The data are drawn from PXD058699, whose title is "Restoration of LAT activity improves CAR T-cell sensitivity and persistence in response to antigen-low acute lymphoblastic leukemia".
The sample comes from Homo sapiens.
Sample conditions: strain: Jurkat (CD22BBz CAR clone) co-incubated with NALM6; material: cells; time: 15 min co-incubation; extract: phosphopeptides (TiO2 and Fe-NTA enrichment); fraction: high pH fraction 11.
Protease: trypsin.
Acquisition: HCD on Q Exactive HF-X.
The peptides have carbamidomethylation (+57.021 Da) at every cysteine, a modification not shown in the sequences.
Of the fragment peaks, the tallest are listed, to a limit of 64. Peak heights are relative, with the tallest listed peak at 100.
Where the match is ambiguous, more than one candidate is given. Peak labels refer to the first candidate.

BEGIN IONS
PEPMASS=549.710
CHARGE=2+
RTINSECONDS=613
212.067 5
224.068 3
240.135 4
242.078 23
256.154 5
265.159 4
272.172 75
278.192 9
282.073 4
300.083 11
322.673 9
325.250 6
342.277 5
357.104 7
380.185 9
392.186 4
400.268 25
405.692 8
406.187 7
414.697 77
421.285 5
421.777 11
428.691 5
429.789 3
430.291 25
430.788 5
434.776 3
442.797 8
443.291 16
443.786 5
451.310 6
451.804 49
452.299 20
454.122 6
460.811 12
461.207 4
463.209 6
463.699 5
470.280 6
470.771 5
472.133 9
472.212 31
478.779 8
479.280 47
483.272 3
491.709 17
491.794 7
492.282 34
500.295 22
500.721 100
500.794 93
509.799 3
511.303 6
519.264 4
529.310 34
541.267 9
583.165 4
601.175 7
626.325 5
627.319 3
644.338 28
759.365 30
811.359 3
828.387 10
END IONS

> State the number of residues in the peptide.
9 amino acid residues.

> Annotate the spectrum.
y2 272.17, y3 400.27, y4 529.31, y4(2+) 265.16, y5 644.34, y5(2+) 322.67, y6 759.37, y6(2+) 380.19, y4-H2O 511.30, y4-H2O(2+) 256.15, y5-H2O 626.33, y7-H3PO4 828.39, y7-H3PO4(2+) 414.70, y8-H3PO4(2+) 472.21, b3-H3PO4 242.08, b4-H3PO4 357.10, b5-H3PO4 472.13, b6-H3PO4 601.18, prec-H3PO4(2+) 500.72

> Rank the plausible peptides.
GDS[Phospho]DDEKPR
P(correct): 99%

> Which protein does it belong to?
Apoptotic chromatin condensation inducer in the nucleus (ACIN1, Q9UKV3), residues 214 to 222.

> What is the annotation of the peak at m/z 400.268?
The peak at m/z 400.268 comes from y3, that is, the last 3 residues (KPR), charge 1+.

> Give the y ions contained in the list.
y2, y3, y4, y5 and y6.